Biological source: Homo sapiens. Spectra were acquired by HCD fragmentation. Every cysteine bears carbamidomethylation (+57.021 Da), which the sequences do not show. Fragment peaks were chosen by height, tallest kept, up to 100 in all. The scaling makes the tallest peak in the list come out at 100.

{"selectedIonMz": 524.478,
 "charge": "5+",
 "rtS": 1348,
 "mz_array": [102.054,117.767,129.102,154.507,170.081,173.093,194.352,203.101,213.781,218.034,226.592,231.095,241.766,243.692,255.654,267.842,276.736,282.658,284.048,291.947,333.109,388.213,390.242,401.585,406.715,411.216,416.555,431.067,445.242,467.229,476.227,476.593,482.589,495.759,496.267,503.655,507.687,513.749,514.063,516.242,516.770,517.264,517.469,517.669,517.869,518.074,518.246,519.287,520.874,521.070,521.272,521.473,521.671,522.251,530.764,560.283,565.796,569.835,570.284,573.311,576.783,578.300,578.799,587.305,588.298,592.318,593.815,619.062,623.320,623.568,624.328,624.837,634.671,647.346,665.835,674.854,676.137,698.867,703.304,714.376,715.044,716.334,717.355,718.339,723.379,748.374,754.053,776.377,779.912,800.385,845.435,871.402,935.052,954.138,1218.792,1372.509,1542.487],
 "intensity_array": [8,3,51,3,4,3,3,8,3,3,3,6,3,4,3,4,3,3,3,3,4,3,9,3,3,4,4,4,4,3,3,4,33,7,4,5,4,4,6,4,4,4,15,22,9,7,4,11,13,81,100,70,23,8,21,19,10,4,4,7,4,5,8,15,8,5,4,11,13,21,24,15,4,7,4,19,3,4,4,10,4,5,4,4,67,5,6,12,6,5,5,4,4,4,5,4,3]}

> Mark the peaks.
390.242 is y3 +KRS, 519.287 is y4 +E, 647.346 is y5 +Q, 776.377 is y6 +E, 445.242 is y7²⁺ +I, 495.759 is y8²⁺ +T, 560.283 is y9²⁺ +E, 624.328 is y10²⁺ +K, 416.555 is y10³⁺, 674.854 is y11²⁺ +T, 723.379 is y12²⁺ +P, 482.589 is y12³⁺, 779.912 is y13²⁺ +L, 634.671 is y16³⁺ +KNT, 754.053 is y19³⁺ +TQE, 588.298 is b5, 717.355 is b6 +E, 845.435 is b7 +K, 530.764 is b9²⁺ +NT, 587.305 is b10²⁺ +L, 665.835 is y11-H2O²⁺, 714.376 is y12-H2O²⁺, 570.284 is b5-H2O, 522.251 is b9-NH3²⁺, 578.300 is b10-H2O²⁺, 578.799 is b10-NH3²⁺, 520.874 is precursor-H2O⁵⁺, 521.070 is precursor-NH3⁵⁺, 203.101 is internal TE-CO, 231.095 is internal TE, 102.054 is immonium E, 521.272 is precursor-NH3⁵⁺ iso1, 521.473 is precursor-NH3⁵⁺ iso2, 521.671 is precursor-NH3⁵⁺ iso3

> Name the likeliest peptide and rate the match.
1) KTETQEKNTLPTKETIEQEKRS 99%

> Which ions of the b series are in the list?
b5, b6, b7, b9 and b10.

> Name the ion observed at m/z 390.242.
m/z 390.242 corresponds to y3, i.e. the last 3 residues (KRS), charge 1+.

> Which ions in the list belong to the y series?
y3, y4, y5, y6, y7, y8, y9, y10, y11, y12, y13, y16 and y19.

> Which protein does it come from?
Thymosin beta-10 (TMSB10, P63313), residues 20 to 41.